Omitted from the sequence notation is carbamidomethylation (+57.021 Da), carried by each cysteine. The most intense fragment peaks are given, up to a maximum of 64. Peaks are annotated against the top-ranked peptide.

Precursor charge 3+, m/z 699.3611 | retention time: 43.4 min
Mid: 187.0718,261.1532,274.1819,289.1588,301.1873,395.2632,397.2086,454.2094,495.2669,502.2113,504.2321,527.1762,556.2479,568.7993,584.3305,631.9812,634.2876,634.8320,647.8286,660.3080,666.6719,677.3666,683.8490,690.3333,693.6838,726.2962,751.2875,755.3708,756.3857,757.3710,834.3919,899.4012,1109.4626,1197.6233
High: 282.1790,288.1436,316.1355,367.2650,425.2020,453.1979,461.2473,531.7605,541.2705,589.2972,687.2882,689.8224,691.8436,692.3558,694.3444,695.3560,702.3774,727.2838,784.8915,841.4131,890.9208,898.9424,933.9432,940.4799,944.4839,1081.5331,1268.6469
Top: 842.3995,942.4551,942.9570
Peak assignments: 261.1532 y2, 282.1790 b3-H2O, 395.2632 b4-H2O, 589.2972 y5, 634.8320 y12++, 691.8436 y13++, 693.6838 parent-NH3+++, 702.3774 y6, 756.3857 y14++, 784.8915 y15++, 842.3995 y16++, 898.9424 y17++, 933.9432 y18-NH3++, 940.4799 y8, 942.4551 y18++, 942.9570 y18++ M+1, 1197.6233 y11, 1268.6469 y12
Best match: VLSIDGENAGSLTHIEAQNK, probability 99%
Modifications: none
Elemental formula: C88H146N26O33
Backbone bonds with an ion: 12 of 19
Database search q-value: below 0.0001
Protein: PDZ and LIM domain protein 7 (PDLIM7, Q9NR12)
Residues: 50-69
Residues whose order the peaks leave open: V1-L2, G10-L12, T13-H14, E16-Q18, N19-K20

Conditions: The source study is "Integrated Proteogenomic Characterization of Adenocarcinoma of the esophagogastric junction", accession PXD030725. Organism(s): Homo sapiens. The sample: material: esophagogastric junction tissue. Digestion enzyme: trypsin. Run on autoflex.